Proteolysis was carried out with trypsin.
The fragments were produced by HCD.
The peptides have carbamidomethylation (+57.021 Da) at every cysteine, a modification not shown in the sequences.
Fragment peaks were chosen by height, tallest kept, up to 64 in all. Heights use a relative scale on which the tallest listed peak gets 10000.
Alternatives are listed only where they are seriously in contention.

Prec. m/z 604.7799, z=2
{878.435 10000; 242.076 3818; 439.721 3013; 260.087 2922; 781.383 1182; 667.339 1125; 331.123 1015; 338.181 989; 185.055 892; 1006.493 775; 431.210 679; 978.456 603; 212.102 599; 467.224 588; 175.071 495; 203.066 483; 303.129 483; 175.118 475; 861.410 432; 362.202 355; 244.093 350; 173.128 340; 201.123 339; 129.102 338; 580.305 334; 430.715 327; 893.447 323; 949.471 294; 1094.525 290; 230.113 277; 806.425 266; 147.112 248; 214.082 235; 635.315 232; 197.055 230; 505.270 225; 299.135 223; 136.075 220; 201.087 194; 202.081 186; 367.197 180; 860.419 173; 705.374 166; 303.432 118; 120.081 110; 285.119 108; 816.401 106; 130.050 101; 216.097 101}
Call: DSGAPNSLEYR (99%)
Molecular formula: C50H77N15O20; Calculated monoisotopic mass: 1207.5469 Da; Precursor mass error: -1.4 ppm; Intensity explained: 87%; Cleavages seen: 9 of 10; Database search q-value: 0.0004; Neutral mass: 1207.545 Da; Order not shown by the fragments: D1-S2
Annotated peaks: 136.08 (imm Y) | 173.13 (SL-CO internal) | 175.07 (a2) | 175.12 (y1) | 185.06 (b2-H2O) | 201.12 (SL internal) | 202.08 (NS internal) | 203.07 (b2) | 212.10 (PN internal) | 216.10 (SGA internal) | 242.08 (b3-H2O) | 260.09 (b3) | 299.14 (PNS internal) | 303.13 (a4) | 331.12 (b4) | 338.18 (y2) | 430.72 (y7-H2O(2+)) | 431.21 (y7-NH3(2+)) | 439.72 (y7(2+)) | 467.22 (y3) | 580.31 (y4) | 667.34 (y5) | 781.38 (y6) | 860.42 (y7-H2O) | 861.41 (y7-NH3) | 878.44 (y7) | 949.47 (y8) | 1006.49 (y9)